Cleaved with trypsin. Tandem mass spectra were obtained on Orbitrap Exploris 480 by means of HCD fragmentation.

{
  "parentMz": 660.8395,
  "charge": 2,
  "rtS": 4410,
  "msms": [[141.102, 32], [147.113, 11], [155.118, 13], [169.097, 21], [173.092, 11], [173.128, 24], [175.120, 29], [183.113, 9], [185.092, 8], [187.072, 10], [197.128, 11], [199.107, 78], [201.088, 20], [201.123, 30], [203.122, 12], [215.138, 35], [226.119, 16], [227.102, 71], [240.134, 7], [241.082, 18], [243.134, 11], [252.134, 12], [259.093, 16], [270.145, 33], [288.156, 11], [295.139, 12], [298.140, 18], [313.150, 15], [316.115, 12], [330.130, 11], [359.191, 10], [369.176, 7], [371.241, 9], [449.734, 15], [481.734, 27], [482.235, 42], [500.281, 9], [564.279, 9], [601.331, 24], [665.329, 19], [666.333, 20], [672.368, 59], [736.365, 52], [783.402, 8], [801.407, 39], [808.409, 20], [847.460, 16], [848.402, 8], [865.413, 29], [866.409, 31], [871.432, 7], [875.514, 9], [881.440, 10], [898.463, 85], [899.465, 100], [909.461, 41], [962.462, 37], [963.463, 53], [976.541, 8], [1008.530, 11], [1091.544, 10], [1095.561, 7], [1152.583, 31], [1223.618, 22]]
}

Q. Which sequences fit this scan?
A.
#1 PAGSVTAAC[Carbamidomethyl]FLAR: 99%

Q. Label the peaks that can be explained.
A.
* 141.102 = a2
* 169.097 = b2
* 175.120 = y1
* 226.119 = b3
* 295.139 = b4-18
* 313.150 = b4
* 666.333 = y5
* 808.409 = y7
* 909.461 = y8
* 1008.530 = y9
* 1095.561 = y10
* 1152.583 = y11
* 1223.618 = y12

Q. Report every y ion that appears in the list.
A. y1, y5, y7, y8, y9, y10, y11 and y12.

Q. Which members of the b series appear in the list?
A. b2, b3 and b4.

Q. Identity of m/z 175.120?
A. The peak at m/z 175.120 belongs to y1, i.e. the last residue (R), charge 1+.